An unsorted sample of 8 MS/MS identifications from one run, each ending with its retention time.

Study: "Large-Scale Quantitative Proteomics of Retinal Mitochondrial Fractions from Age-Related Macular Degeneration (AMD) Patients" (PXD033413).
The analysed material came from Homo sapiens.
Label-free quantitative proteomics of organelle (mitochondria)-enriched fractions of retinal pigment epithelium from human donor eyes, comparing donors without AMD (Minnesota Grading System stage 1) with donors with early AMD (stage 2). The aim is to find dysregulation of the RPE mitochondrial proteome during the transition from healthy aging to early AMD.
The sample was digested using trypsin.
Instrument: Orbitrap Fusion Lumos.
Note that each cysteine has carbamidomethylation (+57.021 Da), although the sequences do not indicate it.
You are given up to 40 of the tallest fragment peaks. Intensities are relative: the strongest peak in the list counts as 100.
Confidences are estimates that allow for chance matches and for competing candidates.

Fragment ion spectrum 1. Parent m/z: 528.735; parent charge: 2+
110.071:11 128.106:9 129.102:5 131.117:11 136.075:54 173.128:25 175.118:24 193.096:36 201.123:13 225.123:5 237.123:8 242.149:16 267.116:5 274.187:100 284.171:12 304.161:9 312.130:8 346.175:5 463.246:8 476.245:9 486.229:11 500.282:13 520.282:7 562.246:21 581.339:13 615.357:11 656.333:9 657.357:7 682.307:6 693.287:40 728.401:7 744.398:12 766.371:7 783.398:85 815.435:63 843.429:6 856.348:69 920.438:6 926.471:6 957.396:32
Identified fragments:
136.075	imm. Y
173.128	a2
175.118	y1
201.123	b2
304.161	y2
346.175	b3-H2O
562.246	y4
693.287	y5
856.348	y6
957.396	y7
ID: VTYMEEER 99%
Recorded at 26.9 min

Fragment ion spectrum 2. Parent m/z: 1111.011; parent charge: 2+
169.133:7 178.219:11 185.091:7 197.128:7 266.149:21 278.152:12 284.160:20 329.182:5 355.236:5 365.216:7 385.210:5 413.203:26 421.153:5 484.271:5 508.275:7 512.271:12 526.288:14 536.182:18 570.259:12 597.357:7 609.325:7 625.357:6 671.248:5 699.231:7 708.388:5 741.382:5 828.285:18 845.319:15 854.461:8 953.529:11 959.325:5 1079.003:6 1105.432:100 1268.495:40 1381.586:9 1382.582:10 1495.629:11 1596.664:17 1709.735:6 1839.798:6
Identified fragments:
169.133	a2
185.091	int(PS)
197.128	b2
266.149	b3-H2O
278.152	y2
284.160	b3
329.182	int(LTN)
365.216	b4-H2O
413.203	int(PSVE)
421.153	int(PYC)
512.271	b5
526.288	int(PSVEL)
536.182	int(PYCD)
570.259	y4
597.357	a6
625.357	b6
708.388	b7-H2O
828.285	y6-NH3
845.319	y6
953.529	b9
1105.432	y8
1268.495	y9
1381.586	y10
1382.582	y10 M+1
1495.629	y11
1596.664	y12
1709.735	y13
ID: VPSVELTNLYPYCDYEMK 99%
Recorded at 113.9 min

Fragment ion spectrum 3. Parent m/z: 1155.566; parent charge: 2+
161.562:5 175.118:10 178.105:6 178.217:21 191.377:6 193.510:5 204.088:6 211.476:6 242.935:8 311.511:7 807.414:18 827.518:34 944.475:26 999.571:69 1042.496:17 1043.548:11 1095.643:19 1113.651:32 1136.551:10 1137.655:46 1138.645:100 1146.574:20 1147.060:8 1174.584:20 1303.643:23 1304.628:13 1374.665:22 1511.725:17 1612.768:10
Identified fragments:
175.118	y1
807.414	y7
944.475	y8
1042.496	y19²⁺
1043.548	y9
1136.551	b11
1146.574	prec-H2O²⁺
1147.060	prec-NH3²⁺
1174.584	y10
1303.643	y11
1374.665	y12
1511.725	y13
1612.768	y14
ID: ILAGDVETHAEMVHSAFQAQR 99%
Recorded at 61.8 min

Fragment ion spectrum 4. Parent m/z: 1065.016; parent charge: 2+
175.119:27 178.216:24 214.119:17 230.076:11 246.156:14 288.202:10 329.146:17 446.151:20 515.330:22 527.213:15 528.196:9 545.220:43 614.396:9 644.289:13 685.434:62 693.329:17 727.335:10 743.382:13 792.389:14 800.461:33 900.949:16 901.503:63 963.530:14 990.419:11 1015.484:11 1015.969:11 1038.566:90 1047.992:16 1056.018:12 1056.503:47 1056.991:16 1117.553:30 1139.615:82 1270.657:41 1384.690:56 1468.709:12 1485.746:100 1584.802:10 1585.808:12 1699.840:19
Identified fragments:
175.119	y1
214.119	b2
230.076	int(ND)
288.202	y2
329.146	b3
446.151	int(NDTD)
515.330	y4
527.213	b5-H2O
528.196	b5-NH3
545.220	b5
614.396	y5
644.289	b6
685.434	y6
743.382	y13²⁺
800.461	y7
900.949	y16²⁺
901.503	y8
990.419	b9
1015.484	y18²⁺
1038.566	y9
1056.018	prec-H2O²⁺
1056.503	prec-NH3²⁺
1139.615	y10
1270.657	y11
1384.690	y12
1468.709	y13-NH3
1485.746	y13
1584.802	y14
1585.808	y14 M+1
1699.840	y15
ID: VNDTDVTNMTHTDAVNLLR 99%
Recorded at 77.3 min

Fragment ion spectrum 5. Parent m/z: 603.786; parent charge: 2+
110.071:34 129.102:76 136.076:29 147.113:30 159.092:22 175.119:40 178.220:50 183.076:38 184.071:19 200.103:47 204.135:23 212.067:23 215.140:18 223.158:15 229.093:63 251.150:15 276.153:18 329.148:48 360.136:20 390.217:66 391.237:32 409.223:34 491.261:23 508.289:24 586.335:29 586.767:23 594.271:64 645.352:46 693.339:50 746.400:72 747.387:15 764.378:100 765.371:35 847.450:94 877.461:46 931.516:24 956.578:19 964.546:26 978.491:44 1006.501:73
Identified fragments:
110.071	imm. H
175.119	y1
212.067	b2-NH3
229.093	b2
360.136	b3
409.223	y3
491.261	y4-NH3
508.289	y4
645.352	y5
746.400	y6
847.450	y7
978.491	y8
ID: NNMTTHVSFR 99%
Probable second peptide in the scan: AQELAVSTCAR (2+, m/z 603.30): b2 200.103, b3 329.148, y5 594.271, y6 693.339, y7 764.378, y8 877.461, y9 1006.501
Recorded at 29.5 min

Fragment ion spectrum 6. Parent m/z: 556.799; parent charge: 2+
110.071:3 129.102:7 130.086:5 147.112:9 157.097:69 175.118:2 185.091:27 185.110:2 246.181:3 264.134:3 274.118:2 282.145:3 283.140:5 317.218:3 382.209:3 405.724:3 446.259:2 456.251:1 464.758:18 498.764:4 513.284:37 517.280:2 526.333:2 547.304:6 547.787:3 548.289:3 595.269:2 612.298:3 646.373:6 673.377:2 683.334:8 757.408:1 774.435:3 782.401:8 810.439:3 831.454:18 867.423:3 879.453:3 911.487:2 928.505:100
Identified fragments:
129.102	y1-H2O
130.086	y1-NH3
147.112	y1
157.097	a2
185.091	b2
246.181	y2
264.134	b3-H2O
282.145	b3
283.140	int(PGQ)
317.218	y3
382.209	int(PGQV)
446.259	y4
464.758	y9²⁺
513.284	y10²⁺
547.304	y5
547.787	prec-H2O²⁺
548.289	prec-NH3²⁺
612.298	int(PGQVTE)
646.373	y6
757.408	y7-NH3
774.435	y7
831.454	y8
867.423	b9
911.487	y9-NH3
928.505	y9
ID: SPPGQVTEAVK 99%
Recorded at 27.1 min

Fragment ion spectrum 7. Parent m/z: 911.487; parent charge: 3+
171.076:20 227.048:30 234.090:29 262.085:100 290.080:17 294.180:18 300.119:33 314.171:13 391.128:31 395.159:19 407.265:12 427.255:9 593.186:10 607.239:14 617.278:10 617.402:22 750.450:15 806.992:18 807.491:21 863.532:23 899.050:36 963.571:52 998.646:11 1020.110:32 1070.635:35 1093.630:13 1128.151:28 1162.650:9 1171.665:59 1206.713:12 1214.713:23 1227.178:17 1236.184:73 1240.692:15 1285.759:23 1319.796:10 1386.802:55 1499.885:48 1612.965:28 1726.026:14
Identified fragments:
234.090	a2
262.085	b2
290.080	int(CE)
294.180	y2
314.171	int(LEA)
391.128	b3
407.265	y3
427.255	int(LEAL)
593.186	b5
617.402	y5
750.450	y13²⁺
806.992	y14²⁺
807.491	y14²⁺ M+1
863.532	y15²⁺
899.050	y16²⁺
963.571	y17²⁺
998.646	y8
1020.110	y18²⁺
1070.635	y19²⁺
1128.151	y20²⁺
1162.650	y21-H2O²⁺
1171.665	y21²⁺
1214.713	y10
1227.178	y22-H2O²⁺
1236.184	y22²⁺
1285.759	y11
1386.802	y12
1499.885	y13
1612.965	y14
ID: TCESDTLEALLLTASERPKPLLFK 99%
Recorded at 137.1 min

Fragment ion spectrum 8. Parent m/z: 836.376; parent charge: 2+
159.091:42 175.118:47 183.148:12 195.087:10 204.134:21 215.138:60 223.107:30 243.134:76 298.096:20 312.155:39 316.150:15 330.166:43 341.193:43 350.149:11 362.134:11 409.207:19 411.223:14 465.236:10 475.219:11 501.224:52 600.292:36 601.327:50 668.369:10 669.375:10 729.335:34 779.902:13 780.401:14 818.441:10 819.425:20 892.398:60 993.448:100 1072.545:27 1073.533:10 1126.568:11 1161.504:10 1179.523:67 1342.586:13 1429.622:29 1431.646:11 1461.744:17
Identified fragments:
159.091	imm. W
195.087	int(HG)
204.134	y2
215.138	a2
243.134	b2
298.096	int(CH)
312.155	b3-H2O
330.166	b3
341.193	y3
350.149	int(YW)
475.219	b4-H2O
501.224	y4
600.292	y5
729.335	y6
892.398	y7
993.448	y8
1161.504	y9-H2O
1179.523	y9
1342.586	y10
1429.622	y11
ID: IESYWTYEVCHGK 99%
Recorded at 54.3 min